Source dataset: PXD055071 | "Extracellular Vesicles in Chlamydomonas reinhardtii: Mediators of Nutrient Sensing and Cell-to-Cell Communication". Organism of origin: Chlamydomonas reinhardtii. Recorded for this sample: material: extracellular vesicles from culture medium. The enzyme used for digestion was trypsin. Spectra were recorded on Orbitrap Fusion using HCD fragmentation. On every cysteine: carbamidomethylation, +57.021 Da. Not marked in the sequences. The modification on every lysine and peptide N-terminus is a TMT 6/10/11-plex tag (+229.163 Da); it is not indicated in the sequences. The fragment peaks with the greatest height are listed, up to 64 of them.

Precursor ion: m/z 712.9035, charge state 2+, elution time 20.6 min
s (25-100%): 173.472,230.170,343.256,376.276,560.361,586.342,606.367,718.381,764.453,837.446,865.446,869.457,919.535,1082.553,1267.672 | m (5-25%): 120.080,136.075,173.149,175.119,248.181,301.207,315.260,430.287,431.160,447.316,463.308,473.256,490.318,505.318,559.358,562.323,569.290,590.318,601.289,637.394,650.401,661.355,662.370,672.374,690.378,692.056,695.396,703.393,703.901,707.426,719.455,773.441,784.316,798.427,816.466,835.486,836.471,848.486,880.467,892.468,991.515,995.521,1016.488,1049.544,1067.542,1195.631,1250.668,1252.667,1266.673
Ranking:
  ISCAGFPSK | 99%
Chemical formula: C58[13C]8H107N13[15N]2O17S | Calculated monoisotopic mass: 1423.7899 Da | Precursor error: +1.8 ppm | Matched intensity: 48% | Bond coverage: 8 of 8 | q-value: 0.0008 | Neutral mass: 1423.792 Da | Order not fixed by the main ion series: none
Fragment annotation: 376.28 -> y1, 463.31 -> y2, 560.36 -> y3, 707.43 -> y4, 764.45 -> y5, 835.49 -> y6, 995.52 -> y7, 1082.55 -> y8, 343.26 -> b1, 430.29 -> b2, 590.32 -> b3, 661.36 -> b4, 718.38 -> b5, 865.45 -> b6, 315.26 -> a1, 562.32 -> a3, 690.38 -> a5, 837.45 -> a6, 703.90 -> parent-H2O^2, 120.08 -> imm F, 230.17 -> whole tag